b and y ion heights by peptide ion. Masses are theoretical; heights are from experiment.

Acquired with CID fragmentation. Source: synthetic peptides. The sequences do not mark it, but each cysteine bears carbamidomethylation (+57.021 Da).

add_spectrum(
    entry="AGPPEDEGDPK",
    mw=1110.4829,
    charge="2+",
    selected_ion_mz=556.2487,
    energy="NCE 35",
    mass=np.array([226.119, 244.166, 323.171, 359.193, 395.167, 416.214, 443.693, 452.214, 492.219, 520.730, 545.257, 567.241, 660.284, 696.284, 753.305, 789.326, 868.332, 886.379, 965.385, 983.432, 1040.453]),
    int=np.array([41, 242, 5, 4, 1, 11, 1, 7, 999, 47, 21, 9, 12, 9, 6, 11, 285, 106, 1, 10, 1]),
    ion=["b3", "y2", "b4", "y3", "y7(2+)", "y4", "y8(2+)", "b5", "y9(2+)", "y10(2+)", "y5", "b6", "y6", "b7", "b8", "y7", "b9", "y8", "b10", "y9", "y10"]
)

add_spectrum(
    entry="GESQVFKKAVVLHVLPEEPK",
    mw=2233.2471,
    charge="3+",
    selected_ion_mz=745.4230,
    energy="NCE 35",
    mass=np.array([244.166, 274.103, 300.155, 373.208, 402.162, 474.761, 488.267, 501.230, 502.251, 531.303, 537.801, 580.837, 587.335, 599.304, 630.372, 643.877, 648.299, 665.890, 712.388, 712.406, 729.938, 761.941, 776.394, 793.985, 811.456, 818.483, 867.519, 904.489, 917.053, 931.530, 948.515, 975.526, 981.083, 996.052, 1024.599, 1044.578, 1061.599, 1074.594, 1160.667, 1173.663, 1259.736, 1286.747, 1330.773, 1423.806, 1458.868, 1522.874, 1635.958]),
    int=np.array([102, 11, 4, 21, 15, 116, 7, 45, 30, 50, 20, 29, 23, 290, 61, 51, 55, 18, 593, 593, 24, 350, 29, 67, 319, 480, 209, 42, 124, 204, 290, 27, 20, 999, 64, 48, 83, 48, 31, 53, 10, 72, 10, 5, 1, 6, 10]),
    ion=["y2", "b3", "y5(2+)", "y3", "b4", "y8(2+)", "b9(2+)", "b5", "y4", "y9(2+)", "b10(2+)", "y10(2+)", "b11(2+)", "y5", "y11(2+)", "b12(2+)", "b6", "y12(2+)", "y6", "b13(2+)", "y13(2+)", "b14(2+)", "b7", "y14(2+)", "y7", "b15(2+)", "y15(2+)", "b8", "y16(2+)", "b17(2+)", "y8", "b9", "y17(2+)", "b18(2+)", "y18(2+)", "b19(2+)", "y9", "b10", "y10", "b11", "y11", "b12", "y12", "b13", "y13", "b14", "b15"]
)

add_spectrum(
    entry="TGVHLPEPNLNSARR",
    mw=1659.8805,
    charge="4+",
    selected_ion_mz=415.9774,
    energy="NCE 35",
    mass=np.array([159.076, 166.114, 175.119, 198.106, 245.148, 254.648, 258.145, 302.170, 303.174, 309.842, 331.220, 358.712, 367.695, 385.207, 395.204, 402.257, 416.222, 422.902, 464.260, 468.588, 473.243, 489.289, 508.288, 520.618, 528.781, 529.785, 577.307, 603.332, 605.341, 630.323, 633.849, 665.841, 702.379, 716.416, 734.383, 830.459, 831.436, 927.512, 945.479]),
    int=np.array([31, 8, 66, 9, 22, 48, 14, 27, 66, 730, 18, 459, 386, 417, 134, 64, 1, 17, 999, 44, 26, 12, 151, 560, 81, 39, 204, 13, 17, 5, 57, 6, 15, 25, 120, 11, 1, 1, 1]),
    ion=["b2", "y2(2+)", "y1", "b4(2+)", "y4(2+)", "b5(2+)", "b3", "y5(2+)", "b6(2+)", "y8(3+)", "y2", "y6(2+)", "b7(2+)", "y10(3+)", "b4", "y3", "b8(2+)", "y11(3+)", "y8(2+)", "y12(3+)", "b9(2+)", "y4", "b5", "y14(3+)", "y9(2+)", "b10(2+)", "y10(2+)", "y5", "b6", "b12(2+)", "y11(2+)", "b13(2+)", "y12(2+)", "y6", "b7", "y7", "b8", "y8", "b9"]
)

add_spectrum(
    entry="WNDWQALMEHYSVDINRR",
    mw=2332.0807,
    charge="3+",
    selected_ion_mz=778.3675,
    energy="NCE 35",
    mass=np.array([223.135, 279.677, 301.130, 331.220, 337.191, 416.156, 430.241, 445.263, 511.773, 558.347, 580.302, 602.236, 644.823, 656.282, 673.374, 710.344, 730.294, 766.886, 772.442, 801.331, 802.404, 830.864, 859.474, 866.433, 888.378, 914.416, 944.920, 959.473, 1001.941, 1016.987, 1022.538, 1045.456, 1074.008, 1079.992, 1159.597, 1174.499, 1311.557, 1419.680, 1660.721, 1775.748]),
    int=np.array([1, 51, 42, 14, 15, 104, 29, 17, 80, 97, 109, 58, 149, 72, 46, 355, 87, 449, 72, 24, 736, 15, 40, 546, 8, 46, 16, 541, 65, 999, 19, 19, 276, 180, 9, 19, 19, 2, 2, 12]),
    ion=["y3(2+)", "y4(2+)", "b2", "y2", "y5(2+)", "b3", "y7(2+)", "y3", "y8(2+)", "y4", "y9(2+)", "b4", "y10(2+)", "b10(2+)", "y5", "y11(2+)", "b5", "y12(2+)", "y6", "b6", "y13(2+)", "b13(2+)", "y7", "y14(2+)", "b14(2+)", "b7", "b15(2+)", "y15(2+)", "b16(2+)", "y16(2+)", "y8", "b8", "y17(2+)", "b17(2+)", "y9", "b9", "b10", "y11", "b13", "b14"]
)